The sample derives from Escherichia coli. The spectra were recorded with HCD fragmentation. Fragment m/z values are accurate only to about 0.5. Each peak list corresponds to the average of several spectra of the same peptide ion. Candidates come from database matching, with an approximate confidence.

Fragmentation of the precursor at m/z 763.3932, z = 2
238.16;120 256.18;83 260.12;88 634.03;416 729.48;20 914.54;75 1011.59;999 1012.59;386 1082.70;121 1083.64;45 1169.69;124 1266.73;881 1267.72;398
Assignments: 260.12 = b2+, 634.03 = y12++, 729.48 = y6+, 914.54 = y8+, 1011.59 = y9+, 1012.59 = y9+ M+1, 1082.70 = y10+, 1083.64 = y10+ M+1, 1169.69 = y11+, 1266.73 = y12+, 1267.72 = y12+ M+1
Best hit: QMPSAPQGLEQLAR
Reliability: 0.90
Monoisotopic mass: 1524.7719 Da | Explained intensity: 95% | Protein match: Thiamine-phosphate synthase (thiE, P30137) | Residues: 138-151